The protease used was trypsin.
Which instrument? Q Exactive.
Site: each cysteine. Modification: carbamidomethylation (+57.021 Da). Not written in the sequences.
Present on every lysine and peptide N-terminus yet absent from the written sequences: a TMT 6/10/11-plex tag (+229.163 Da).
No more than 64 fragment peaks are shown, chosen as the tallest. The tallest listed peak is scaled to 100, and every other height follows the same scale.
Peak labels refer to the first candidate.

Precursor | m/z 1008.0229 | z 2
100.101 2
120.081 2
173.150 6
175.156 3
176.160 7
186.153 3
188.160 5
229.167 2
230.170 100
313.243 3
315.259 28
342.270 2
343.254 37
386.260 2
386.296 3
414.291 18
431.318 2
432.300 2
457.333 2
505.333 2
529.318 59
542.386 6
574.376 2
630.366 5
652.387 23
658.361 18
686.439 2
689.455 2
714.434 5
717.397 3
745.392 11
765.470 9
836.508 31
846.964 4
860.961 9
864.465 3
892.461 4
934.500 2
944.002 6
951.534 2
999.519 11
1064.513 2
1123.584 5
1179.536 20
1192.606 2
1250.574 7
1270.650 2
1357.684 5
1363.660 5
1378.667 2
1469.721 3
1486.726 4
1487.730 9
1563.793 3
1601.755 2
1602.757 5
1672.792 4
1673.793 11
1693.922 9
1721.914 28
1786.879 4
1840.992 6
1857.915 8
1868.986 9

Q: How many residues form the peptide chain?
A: Peptide length = 14 residues.

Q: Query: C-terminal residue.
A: Glutamate, symbol E.

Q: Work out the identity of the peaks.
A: 652.387 = y3, 765.470 = y4, 836.508 = y5, 951.534 = y6, 1123.584 = y8, 1270.650 = y9, 1357.684 = y10, 1486.726 = y11, 1601.755 = y12, 1672.792 = y13, 343.254 = b1, 414.291 = b2, 529.318 = b3, 658.361 = b4, 745.392 = b5, 892.461 = b6, 1064.513 = b8, 1179.536 = b9, 1250.574 = b10, 1363.660 = b11, 860.961 = b12(2+), 934.500 = b13(2+), 315.259 = a1, 386.296 = a2, 630.366 = a4, 717.397 = a5, 864.465 = a6, 505.333 = int(KF), 542.386 = int(ALK), 689.455 = int(ALKF), 120.081 = immonium F, 230.170 = tag ion

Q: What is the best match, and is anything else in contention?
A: IADESFDGDALKFE
Probability correct: 99%

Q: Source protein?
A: Ferredoxin (EIH03_15600, A0AB37XN93), residues 16 to 29.